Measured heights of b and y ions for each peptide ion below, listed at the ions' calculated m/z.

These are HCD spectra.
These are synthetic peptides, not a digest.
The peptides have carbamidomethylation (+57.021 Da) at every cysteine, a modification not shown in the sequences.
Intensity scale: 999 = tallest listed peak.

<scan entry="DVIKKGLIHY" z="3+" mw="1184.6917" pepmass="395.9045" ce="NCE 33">
<peak_list>
<peak mass_to_charge="182.081" ab="355" annotation="y1"/>
<peak mass_to_charge="215.103" ab="206" annotation="b2"/>
<peak mass_to_charge="319.140" ab="999" annotation="y2"/>
<peak mass_to_charge="328.187" ab="18" annotation="b3"/>
<peak mass_to_charge="365.716" ab="83" annotation="y6++"/>
<peak mass_to_charge="429.763" ab="385" annotation="y7++"/>
<peak mass_to_charge="432.224" ab="198" annotation="y3"/>
<peak mass_to_charge="486.305" ab="327" annotation="y8++"/>
<peak mass_to_charge="502.816" ab="18" annotation="b9++"/>
<peak mass_to_charge="535.840" ab="23" annotation="y9++"/>
<peak mass_to_charge="545.308" ab="44" annotation="y4"/>
<peak mass_to_charge="602.330" ab="429" annotation="y5"/>
<peak mass_to_charge="730.425" ab="759" annotation="y6"/>
<peak mass_to_charge="858.520" ab="163" annotation="y7"/>
</peak_list>
</scan>

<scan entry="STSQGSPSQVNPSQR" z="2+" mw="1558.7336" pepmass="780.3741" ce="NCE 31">
<peak_list>
<peak mass_to_charge="175.119" ab="41" annotation="y1"/>
<peak mass_to_charge="189.087" ab="82" annotation="b2"/>
<peak mass_to_charge="276.119" ab="3" annotation="b3"/>
<peak mass_to_charge="303.178" ab="16" annotation="y2"/>
<peak mass_to_charge="390.210" ab="25" annotation="y3"/>
<peak mass_to_charge="404.178" ab="22" annotation="b4"/>
<peak mass_to_charge="461.199" ab="23" annotation="b5"/>
<peak mass_to_charge="487.262" ab="412" annotation="y4"/>
<peak mass_to_charge="506.762" ab="115" annotation="y9++"/>
<peak mass_to_charge="548.231" ab="33" annotation="b6"/>
<peak mass_to_charge="550.278" ab="29" annotation="y10++"/>
<peak mass_to_charge="578.789" ab="11" annotation="y11++"/>
<peak mass_to_charge="601.305" ab="301" annotation="y5"/>
<peak mass_to_charge="642.818" ab="18" annotation="y12++"/>
<peak mass_to_charge="645.284" ab="3" annotation="b7"/>
<peak mass_to_charge="686.334" ab="38" annotation="y13++"/>
<peak mass_to_charge="700.374" ab="127" annotation="y6"/>
<peak mass_to_charge="732.316" ab="4" annotation="b8"/>
<peak mass_to_charge="828.432" ab="64" annotation="y7"/>
<peak mass_to_charge="860.374" ab="12" annotation="b9"/>
<peak mass_to_charge="915.464" ab="73" annotation="y8"/>
<peak mass_to_charge="959.443" ab="23" annotation="b10"/>
<peak mass_to_charge="1012.517" ab="999" annotation="y9"/>
<peak mass_to_charge="1073.486" ab="15" annotation="b11"/>
<peak mass_to_charge="1099.549" ab="147" annotation="y10"/>
<peak mass_to_charge="1156.571" ab="335" annotation="y11"/>
<peak mass_to_charge="1284.629" ab="25" annotation="y12"/>
<peak mass_to_charge="1371.661" ab="21" annotation="y13"/>
</peak_list>
</scan>

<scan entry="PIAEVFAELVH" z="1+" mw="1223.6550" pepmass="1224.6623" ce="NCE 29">
<peak_list>
<peak mass_to_charge="156.077" ab="128" annotation="y1"/>
<peak mass_to_charge="211.144" ab="57" annotation="b2"/>
<peak mass_to_charge="255.145" ab="69" annotation="y2"/>
<peak mass_to_charge="282.181" ab="105" annotation="b3"/>
<peak mass_to_charge="368.229" ab="83" annotation="y3"/>
<peak mass_to_charge="411.224" ab="456" annotation="b4"/>
<peak mass_to_charge="497.272" ab="144" annotation="y4"/>
<peak mass_to_charge="510.292" ab="541" annotation="b5"/>
<peak mass_to_charge="568.309" ab="189" annotation="y5"/>
<peak mass_to_charge="657.361" ab="370" annotation="b6"/>
<peak mass_to_charge="715.377" ab="193" annotation="y6"/>
<peak mass_to_charge="728.398" ab="318" annotation="b7"/>
<peak mass_to_charge="814.446" ab="73" annotation="y7"/>
<peak mass_to_charge="857.440" ab="999" annotation="b8"/>
<peak mass_to_charge="943.488" ab="45" annotation="y8"/>
<peak mass_to_charge="970.524" ab="903" annotation="b9"/>
<peak mass_to_charge="1014.525" ab="53" annotation="y9"/>
<peak mass_to_charge="1069.593" ab="410" annotation="b10"/>
</peak_list>
</scan>

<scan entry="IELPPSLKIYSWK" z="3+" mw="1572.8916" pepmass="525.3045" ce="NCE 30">
<peak_list>
<peak mass_to_charge="147.113" ab="32" annotation="y1"/>
<peak mass_to_charge="243.134" ab="277" annotation="b2"/>
<peak mass_to_charge="333.192" ab="15" annotation="y2"/>
<peak mass_to_charge="356.218" ab="15" annotation="b3"/>
<peak mass_to_charge="420.224" ab="13" annotation="y3"/>
<peak mass_to_charge="512.795" ab="11" annotation="y8++"/>
<peak mass_to_charge="561.321" ab="134" annotation="y9++"/>
<peak mass_to_charge="583.287" ab="16" annotation="y4"/>
<peak mass_to_charge="609.848" ab="999" annotation="y10++"/>
<peak mass_to_charge="666.390" ab="185" annotation="y11++"/>
<peak mass_to_charge="696.372" ab="21" annotation="y5"/>
<peak mass_to_charge="730.911" ab="67" annotation="y12++"/>
<peak mass_to_charge="824.466" ab="18" annotation="y6"/>
<peak mass_to_charge="937.551" ab="8" annotation="y7"/>
<peak mass_to_charge="1024.583" ab="20" annotation="y8"/>
<peak mass_to_charge="1121.635" ab="170" annotation="y9"/>
<peak mass_to_charge="1218.688" ab="29" annotation="y10"/>
</peak_list>
</scan>

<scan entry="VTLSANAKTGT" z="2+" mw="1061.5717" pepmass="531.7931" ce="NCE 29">
<peak_list>
<peak mass_to_charge="120.066" ab="69" annotation="y1"/>
<peak mass_to_charge="177.087" ab="55" annotation="y2"/>
<peak mass_to_charge="201.123" ab="785" annotation="b2"/>
<peak mass_to_charge="278.135" ab="31" annotation="y3"/>
<peak mass_to_charge="331.677" ab="13" annotation="y7++"/>
<peak mass_to_charge="375.193" ab="36" annotation="y8++"/>
<peak mass_to_charge="401.239" ab="68" annotation="b4"/>
<peak mass_to_charge="406.230" ab="207" annotation="y4"/>
<peak mass_to_charge="431.735" ab="281" annotation="y9++"/>
<peak mass_to_charge="477.267" ab="179" annotation="y5"/>
<peak mass_to_charge="482.259" ab="80" annotation="y10++"/>
<peak mass_to_charge="586.320" ab="21" annotation="b6"/>
<peak mass_to_charge="591.310" ab="343" annotation="y6"/>
<peak mass_to_charge="657.357" ab="20" annotation="b7"/>
<peak mass_to_charge="662.347" ab="450" annotation="y7"/>
<peak mass_to_charge="749.379" ab="999" annotation="y8"/>
<peak mass_to_charge="785.452" ab="6" annotation="b8"/>
<peak mass_to_charge="862.463" ab="664" annotation="y9"/>
<peak mass_to_charge="886.499" ab="31" annotation="b9"/>
<peak mass_to_charge="943.521" ab="27" annotation="b10"/>
<peak mass_to_charge="963.511" ab="169" annotation="y10"/>
</peak_list>
</scan>

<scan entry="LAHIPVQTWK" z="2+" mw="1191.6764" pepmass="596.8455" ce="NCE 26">
<peak_list>
<peak mass_to_charge="147.113" ab="106" annotation="y1"/>
<peak mass_to_charge="185.128" ab="30" annotation="b2"/>
<peak mass_to_charge="322.187" ab="602" annotation="b3"/>
<peak mass_to_charge="333.192" ab="35" annotation="y2"/>
<peak mass_to_charge="434.240" ab="28" annotation="y3"/>
<peak mass_to_charge="435.271" ab="310" annotation="b4"/>
<peak mass_to_charge="504.785" ab="480" annotation="y8++"/>
<peak mass_to_charge="540.303" ab="115" annotation="y9++"/>
<peak mass_to_charge="758.420" ab="999" annotation="y6"/>
<peak mass_to_charge="860.499" ab="33" annotation="b8"/>
<peak mass_to_charge="871.504" ab="222" annotation="y7"/>
<peak mass_to_charge="1008.562" ab="36" annotation="y8"/>
</peak_list>
</scan>

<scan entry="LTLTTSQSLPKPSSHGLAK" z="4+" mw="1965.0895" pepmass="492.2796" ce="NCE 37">
<peak_list>
<peak mass_to_charge="147.113" ab="331" annotation="y1"/>
<peak mass_to_charge="215.139" ab="613" annotation="b2"/>
<peak mass_to_charge="218.150" ab="144" annotation="y2"/>
<peak mass_to_charge="331.234" ab="52" annotation="y3"/>
<peak mass_to_charge="388.255" ab="185" annotation="y4"/>
<peak mass_to_charge="398.719" ab="250" annotation="y8++"/>
<peak mass_to_charge="450.589" ab="40" annotation="y13+++"/>
<peak mass_to_charge="462.767" ab="81" annotation="y9++"/>
<peak mass_to_charge="511.293" ab="220" annotation="y10++"/>
<peak mass_to_charge="525.314" ab="77" annotation="y5"/>
<peak mass_to_charge="567.835" ab="69" annotation="y11++"/>
<peak mass_to_charge="611.351" ab="137" annotation="y12++"/>
<peak mass_to_charge="612.346" ab="91" annotation="y6"/>
<peak mass_to_charge="675.380" ab="103" annotation="y13++"/>
<peak mass_to_charge="699.378" ab="106" annotation="y7"/>
<peak mass_to_charge="718.896" ab="245" annotation="y14++"/>
<peak mass_to_charge="745.409" ab="112" annotation="b7"/>
<peak mass_to_charge="769.420" ab="216" annotation="y15++"/>
<peak mass_to_charge="796.431" ab="999" annotation="y8"/>
<peak mass_to_charge="819.944" ab="169" annotation="y16++"/>
<peak mass_to_charge="876.486" ab="88" annotation="y17++"/>
<peak mass_to_charge="924.526" ab="101" annotation="y9"/>
<peak mass_to_charge="1021.579" ab="810" annotation="y10"/>
<peak mass_to_charge="1134.663" ab="51" annotation="y11"/>
<peak mass_to_charge="1221.695" ab="73" annotation="y12"/>
</peak_list>
</scan>

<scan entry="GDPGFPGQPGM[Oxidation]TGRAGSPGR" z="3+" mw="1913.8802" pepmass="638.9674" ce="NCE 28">
<peak_list>
<peak mass_to_charge="173.056" ab="3" annotation="b2"/>
<peak mass_to_charge="175.119" ab="3" annotation="y1"/>
<peak mass_to_charge="270.108" ab="7" annotation="b3"/>
<peak mass_to_charge="327.130" ab="40" annotation="b4"/>
<peak mass_to_charge="379.207" ab="2" annotation="y8++"/>
<peak mass_to_charge="474.198" ab="198" annotation="b5"/>
<peak mass_to_charge="531.759" ab="3" annotation="y11++"/>
<peak mass_to_charge="571.251" ab="2" annotation="b6"/>
<peak mass_to_charge="580.285" ab="108" annotation="y12++"/>
<peak mass_to_charge="644.315" ab="15" annotation="y13++"/>
<peak mass_to_charge="672.826" ab="50" annotation="y14++"/>
<peak mass_to_charge="721.352" ab="999" annotation="y15++"/>
<peak mass_to_charge="756.331" ab="9" annotation="b8"/>
<peak mass_to_charge="794.886" ab="27" annotation="y16++"/>
<peak mass_to_charge="823.397" ab="63" annotation="y17++"/>
<peak mass_to_charge="871.923" ab="20" annotation="y18++"/>
</peak_list>
</scan>

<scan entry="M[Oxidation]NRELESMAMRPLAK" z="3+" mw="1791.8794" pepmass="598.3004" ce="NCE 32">
<peak_list>
<peak mass_to_charge="147.113" ab="613" annotation="y1"/>
<peak mass_to_charge="218.150" ab="224" annotation="y2"/>
<peak mass_to_charge="274.118" ab="67" annotation="b4++"/>
<peak mass_to_charge="330.660" ab="84" annotation="b5++"/>
<peak mass_to_charge="358.218" ab="74" annotation="y6++"/>
<peak mass_to_charge="393.736" ab="145" annotation="y7++"/>
<peak mass_to_charge="395.182" ab="175" annotation="b6++"/>
<peak mass_to_charge="418.187" ab="53" annotation="b3"/>
<peak mass_to_charge="428.287" ab="116" annotation="y4"/>
<peak mass_to_charge="438.698" ab="198" annotation="b7++"/>
<peak mass_to_charge="459.257" ab="135" annotation="y8++"/>
<peak mass_to_charge="502.773" ab="360" annotation="y9++"/>
<peak mass_to_charge="547.229" ab="191" annotation="b4"/>
<peak mass_to_charge="567.294" ab="51" annotation="y10++"/>
<peak mass_to_charge="584.388" ab="120" annotation="y5"/>
<peak mass_to_charge="623.836" ab="62" annotation="y11++"/>
<peak mass_to_charge="660.313" ab="237" annotation="b5"/>
<peak mass_to_charge="683.307" ab="227" annotation="b11++"/>
<peak mass_to_charge="688.357" ab="54" annotation="y12++"/>
<peak mass_to_charge="715.428" ab="404" annotation="y6"/>
<peak mass_to_charge="731.834" ab="46" annotation="b12++"/>
<peak mass_to_charge="786.465" ab="779" annotation="y7"/>
<peak mass_to_charge="788.376" ab="390" annotation="b13++"/>
<peak mass_to_charge="789.356" ab="486" annotation="b6"/>
<peak mass_to_charge="823.894" ab="999" annotation="b14++"/>
<peak mass_to_charge="876.388" ab="450" annotation="b7"/>
<peak mass_to_charge="1004.538" ab="207" annotation="y9"/>
<peak mass_to_charge="1007.428" ab="105" annotation="b8"/>
<peak mass_to_charge="1133.581" ab="47" annotation="y10"/>
</peak_list>
</scan>

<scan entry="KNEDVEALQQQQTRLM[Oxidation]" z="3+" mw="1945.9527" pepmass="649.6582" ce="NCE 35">
<peak_list>
<peak mass_to_charge="166.053" ab="589" annotation="y1"/>
<peak mass_to_charge="243.145" ab="58" annotation="b2"/>
<peak mass_to_charge="279.137" ab="209" annotation="y2"/>
<peak mass_to_charge="358.167" ab="107" annotation="b6++"/>
<peak mass_to_charge="372.188" ab="59" annotation="b3"/>
<peak mass_to_charge="393.685" ab="143" annotation="b7++"/>
<peak mass_to_charge="435.238" ab="262" annotation="y3"/>
<peak mass_to_charge="487.215" ab="201" annotation="b4"/>
<peak mass_to_charge="536.286" ab="569" annotation="y4"/>
<peak mass_to_charge="578.286" ab="40" annotation="b10++"/>
<peak mass_to_charge="586.283" ab="288" annotation="b5"/>
<peak mass_to_charge="664.345" ab="591" annotation="y5"/>
<peak mass_to_charge="715.326" ab="499" annotation="b6"/>
<peak mass_to_charge="786.363" ab="999" annotation="b7"/>
<peak mass_to_charge="792.403" ab="514" annotation="y6"/>
<peak mass_to_charge="899.447" ab="360" annotation="b8"/>
<peak mass_to_charge="920.462" ab="379" annotation="y7"/>
<peak mass_to_charge="1027.505" ab="119" annotation="b9"/>
<peak mass_to_charge="1048.520" ab="45" annotation="y8"/>
</peak_list>
</scan>

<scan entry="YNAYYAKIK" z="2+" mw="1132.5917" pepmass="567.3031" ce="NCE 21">
<peak_list>
<peak mass_to_charge="147.113" ab="140" annotation="y1"/>
<peak mass_to_charge="260.197" ab="104" annotation="y2"/>
<peak mass_to_charge="278.114" ab="919" annotation="b2"/>
<peak mass_to_charge="349.151" ab="484" annotation="b3"/>
<peak mass_to_charge="388.292" ab="62" annotation="y3"/>
<peak mass_to_charge="393.231" ab="6" annotation="y6++"/>
<peak mass_to_charge="428.750" ab="107" annotation="y7++"/>
<peak mass_to_charge="459.329" ab="149" annotation="y4"/>
<peak mass_to_charge="485.771" ab="341" annotation="y8++"/>
<peak mass_to_charge="512.214" ab="99" annotation="b4"/>
<peak mass_to_charge="622.392" ab="431" annotation="y5"/>
<peak mass_to_charge="675.277" ab="39" annotation="b5"/>
<peak mass_to_charge="746.314" ab="27" annotation="b6"/>
<peak mass_to_charge="785.456" ab="553" annotation="y6"/>
<peak mass_to_charge="856.493" ab="999" annotation="y7"/>
<peak mass_to_charge="874.409" ab="30" annotation="b7"/>
<peak mass_to_charge="970.536" ab="169" annotation="y8"/>
<peak mass_to_charge="987.493" ab="127" annotation="b8"/>
</peak_list>
</scan>

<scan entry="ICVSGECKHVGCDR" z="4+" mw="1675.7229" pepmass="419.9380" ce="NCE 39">
<peak_list>
<peak mass_to_charge="175.119" ab="928" annotation="y1"/>
<peak mass_to_charge="290.146" ab="89" annotation="y2"/>
<peak mass_to_charge="372.166" ab="166" annotation="y6++"/>
<peak mass_to_charge="450.177" ab="76" annotation="y3"/>
<peak mass_to_charge="507.198" ab="999" annotation="y4"/>
<peak mass_to_charge="516.229" ab="199" annotation="y8++"/>
<peak mass_to_charge="580.750" ab="44" annotation="y9++"/>
<peak mass_to_charge="606.266" ab="729" annotation="y5"/>
<peak mass_to_charge="609.261" ab="163" annotation="y10++"/>
<peak mass_to_charge="652.777" ab="406" annotation="y11++"/>
<peak mass_to_charge="743.325" ab="816" annotation="y6"/>
<peak mass_to_charge="871.420" ab="138" annotation="y7"/>
<peak mass_to_charge="1031.451" ab="70" annotation="y8"/>
</peak_list>
</scan>

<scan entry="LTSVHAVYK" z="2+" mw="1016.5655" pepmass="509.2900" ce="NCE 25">
<peak_list>
<peak mass_to_charge="147.113" ab="115" annotation="y1"/>
<peak mass_to_charge="215.139" ab="354" annotation="b2"/>
<peak mass_to_charge="302.171" ab="16" annotation="b3"/>
<peak mass_to_charge="309.174" ab="45" annotation="y5++"/>
<peak mass_to_charge="310.176" ab="145" annotation="y2"/>
<peak mass_to_charge="358.708" ab="13" annotation="y6++"/>
<peak mass_to_charge="402.224" ab="529" annotation="y7++"/>
<peak mass_to_charge="409.245" ab="39" annotation="y3"/>
<peak mass_to_charge="452.748" ab="630" annotation="y8++"/>
<peak mass_to_charge="480.282" ab="109" annotation="y4"/>
<peak mass_to_charge="538.298" ab="45" annotation="b5"/>
<peak mass_to_charge="609.336" ab="51" annotation="b6"/>
<peak mass_to_charge="617.341" ab="297" annotation="y5"/>
<peak mass_to_charge="708.404" ab="125" annotation="b7"/>
<peak mass_to_charge="716.409" ab="131" annotation="y6"/>
<peak mass_to_charge="803.441" ab="999" annotation="y7"/>
<peak mass_to_charge="871.467" ab="80" annotation="b8"/>
<peak mass_to_charge="904.489" ab="294" annotation="y8"/>
</peak_list>
</scan>

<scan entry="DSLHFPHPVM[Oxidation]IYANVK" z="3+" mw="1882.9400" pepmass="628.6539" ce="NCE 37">
<peak_list>
<peak mass_to_charge="147.113" ab="739" annotation="y1"/>
<peak mass_to_charge="203.066" ab="233" annotation="b2"/>
<peak mass_to_charge="216.134" ab="23" annotation="y4++"/>
<peak mass_to_charge="246.181" ab="265" annotation="y2"/>
<peak mass_to_charge="417.698" ab="307" annotation="b7++"/>
<peak mass_to_charge="427.726" ab="27" annotation="y7++"/>
<peak mass_to_charge="431.261" ab="291" annotation="y4"/>
<peak mass_to_charge="453.209" ab="999" annotation="b4"/>
<peak mass_to_charge="466.225" ab="77" annotation="b8++"/>
<peak mass_to_charge="477.260" ab="15" annotation="y8++"/>
<peak mass_to_charge="515.759" ab="280" annotation="b9++"/>
<peak mass_to_charge="525.786" ab="180" annotation="y9++"/>
<peak mass_to_charge="589.277" ab="705" annotation="b10++"/>
<peak mass_to_charge="594.316" ab="486" annotation="y10++"/>
<peak mass_to_charge="594.325" ab="486" annotation="y5"/>
<peak mass_to_charge="600.278" ab="784" annotation="b5"/>
<peak mass_to_charge="642.842" ab="36" annotation="y11++"/>
<peak mass_to_charge="645.819" ab="312" annotation="b11++"/>
<peak mass_to_charge="697.330" ab="87" annotation="b6"/>
<peak mass_to_charge="707.409" ab="224" annotation="y6"/>
<peak mass_to_charge="716.376" ab="32" annotation="y12++"/>
<peak mass_to_charge="727.350" ab="75" annotation="b12++"/>
<peak mass_to_charge="762.869" ab="32" annotation="b13++"/>
<peak mass_to_charge="819.890" ab="15" annotation="b14++"/>
<peak mass_to_charge="834.389" ab="483" annotation="b7"/>
<peak mass_to_charge="841.448" ab="37" annotation="y14++"/>
<peak mass_to_charge="854.444" ab="248" annotation="y7"/>
<peak mass_to_charge="953.512" ab="91" annotation="y8"/>
<peak mass_to_charge="1030.510" ab="72" annotation="b9"/>
<peak mass_to_charge="1050.565" ab="184" annotation="y9"/>
<peak mass_to_charge="1177.546" ab="29" annotation="b10"/>
<peak mass_to_charge="1187.624" ab="25" annotation="y10"/>
<peak mass_to_charge="1284.677" ab="39" annotation="y11"/>
</peak_list>
</scan>